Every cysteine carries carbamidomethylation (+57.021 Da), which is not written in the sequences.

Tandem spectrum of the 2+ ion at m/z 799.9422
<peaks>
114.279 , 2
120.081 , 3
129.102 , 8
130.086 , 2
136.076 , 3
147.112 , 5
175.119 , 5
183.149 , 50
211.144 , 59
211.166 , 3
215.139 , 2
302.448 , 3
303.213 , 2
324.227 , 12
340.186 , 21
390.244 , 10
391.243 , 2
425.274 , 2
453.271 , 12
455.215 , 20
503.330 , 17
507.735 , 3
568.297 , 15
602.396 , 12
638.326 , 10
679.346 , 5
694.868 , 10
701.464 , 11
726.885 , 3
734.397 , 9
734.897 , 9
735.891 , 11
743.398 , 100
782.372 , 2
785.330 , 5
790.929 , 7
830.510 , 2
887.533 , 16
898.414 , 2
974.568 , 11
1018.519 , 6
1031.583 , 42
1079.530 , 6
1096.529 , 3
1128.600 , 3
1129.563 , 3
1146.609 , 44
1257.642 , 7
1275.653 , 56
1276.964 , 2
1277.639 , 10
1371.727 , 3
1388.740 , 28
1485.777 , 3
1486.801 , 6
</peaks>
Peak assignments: {"147.112": "y1", "303.213": "y2", "390.244": "y3", "503.330": "y4", "602.396": "y5", "701.464": "y6", "830.510": "y7", "887.533": "y8", "974.568": "y9", "1031.583": "y10", "1146.609": "y11", "1275.653": "y12", "638.326": "y12++", "1388.740": "y13", "694.868": "y13++", "1485.777": "y14", "743.398": "y14++", "211.144": "b2", "324.227": "b3", "453.271": "b4", "568.297": "b5", "898.414": "b9", "726.885": "b14++", "129.102": "y1-H2O", "130.086": "y1-NH3", "1128.600": "y11-H2O", "1257.642": "y12-H2O", "1371.727": "y13-NH3", "734.397": "y14-H2O++", "183.149": "a2", "425.274": "a4", "790.929": "precursor-H2O++", "340.186": "int PIE", "455.215": "int PIED", "734.897": "y14-H2O++ iso1"}
Interpretation: IPIEDGSGEVVLSRK
Estimated confidence: near certain
Close rivals: n/a
Mods: none | Molecular formula: C69H119N19O24 | Calculated mass: 1597.8675 Da | Precursor error: +1.4 ppm | Explained intensity: 88% | Cleavages seen: 14 of 14

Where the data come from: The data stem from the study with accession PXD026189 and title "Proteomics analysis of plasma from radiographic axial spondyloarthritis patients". The material is from Homo sapiens. Conditions of this sample: material: depleted plasma; time: baseline; treatment: none (pre-treatment); clinical group: axial spondyloarthritis, non-responder. Protein cleavage by trypsin. MS/MS acquired on Q Exactive HF.